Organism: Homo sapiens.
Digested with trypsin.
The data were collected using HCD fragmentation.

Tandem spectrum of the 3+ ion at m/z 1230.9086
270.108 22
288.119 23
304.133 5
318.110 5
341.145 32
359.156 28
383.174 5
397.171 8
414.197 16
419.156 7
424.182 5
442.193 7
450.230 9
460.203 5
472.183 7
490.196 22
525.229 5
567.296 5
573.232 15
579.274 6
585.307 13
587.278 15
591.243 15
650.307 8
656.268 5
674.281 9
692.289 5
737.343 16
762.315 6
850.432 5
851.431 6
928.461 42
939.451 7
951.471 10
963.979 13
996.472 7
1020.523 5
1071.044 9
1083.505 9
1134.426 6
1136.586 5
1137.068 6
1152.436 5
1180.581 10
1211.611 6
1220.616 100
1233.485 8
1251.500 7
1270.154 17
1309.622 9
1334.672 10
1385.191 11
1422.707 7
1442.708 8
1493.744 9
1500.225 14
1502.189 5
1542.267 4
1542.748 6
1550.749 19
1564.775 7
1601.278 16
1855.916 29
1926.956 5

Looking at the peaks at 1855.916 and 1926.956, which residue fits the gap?
The interval measures 71.040 and matches alanine (A), residue mass 71.037.

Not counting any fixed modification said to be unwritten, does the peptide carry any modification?
No, nothing to report.

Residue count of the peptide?
Length: 36 residues.

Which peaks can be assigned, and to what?
y4 450.23, y5 579.27, y6 650.31, y7 737.34, y8 850.43, y9 951.47, y11 1180.58, y12 1309.62, y13 1422.71, y14 1493.74, y15 1564.78, y16^2 851.43, y18 1855.92, y18^2 928.46, y19 1926.96, y19^2 963.98, y20^2 1020.52, y21^2 1071.04, y24^2 1220.62, y25^2 1270.15, y26^2 1334.67, y27^2 1385.19, y28^2 1442.71, y29^2 1500.23, y30^2 1550.75, y31^2 1601.28, b3 288.12, b4 359.16, b5 490.20, b6 591.24, b7 692.29, b11 1152.44, b12 1251.50, y24-18^2 1211.61, b3-18 270.11, b4-18 341.15, b5-18 472.18, b6-18 573.23, b7-18 674.28, b11-18 1134.43, b12-18 1233.49, int TAM 304.13, int DTAM 419.16, int ETQT 460.20, int PAMTLA 585.31

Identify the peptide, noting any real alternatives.
ADTAMTTDDTEVPAMTLAPGHAALETQTLSAETSSR [99%]

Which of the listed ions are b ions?
b3, b4, b5, b6, b7, b11 and b12.

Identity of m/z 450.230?
m/z 450.230 is due to y4, that is, the last 4 residues (TSSR), charge 1+.

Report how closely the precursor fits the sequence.
The mass error is +0.1 ppm, as the calculated m/z is 1230.9085.

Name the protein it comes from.
Mucin-20 (MUC20, Q8N307), residues 32 to 67.